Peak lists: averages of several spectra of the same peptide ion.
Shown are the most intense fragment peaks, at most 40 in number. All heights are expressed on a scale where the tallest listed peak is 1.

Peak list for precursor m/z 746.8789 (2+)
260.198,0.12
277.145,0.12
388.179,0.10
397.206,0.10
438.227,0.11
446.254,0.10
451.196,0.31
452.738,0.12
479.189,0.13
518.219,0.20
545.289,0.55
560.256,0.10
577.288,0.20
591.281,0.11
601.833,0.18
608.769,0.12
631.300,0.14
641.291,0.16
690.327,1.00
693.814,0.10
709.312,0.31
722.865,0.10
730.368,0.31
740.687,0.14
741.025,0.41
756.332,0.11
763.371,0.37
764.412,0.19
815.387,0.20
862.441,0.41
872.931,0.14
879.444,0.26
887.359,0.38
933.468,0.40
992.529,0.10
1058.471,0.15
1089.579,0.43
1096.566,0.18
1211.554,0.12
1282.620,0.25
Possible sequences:
1. LPADYAVWMGEIK	99%
Modifications: none
Order not shown by the fragments: G10-E11, I12-K13
Ions assigned: y2 = 260.198; y4 = 446.254; y5 = 577.288; y6 = 763.371; y7 = 862.441; y8 = 933.468; y9 = 1096.566; y10 = 1211.554; y11 = 1282.620; y12^2+ = 690.327; b4 = 397.206; b5 = 560.256; b6 = 631.300; b7 = 730.368; int(PADYA) = 518.219

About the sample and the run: The biological source of the sample is Zea mays. For these spectra the fragmentation method was CID.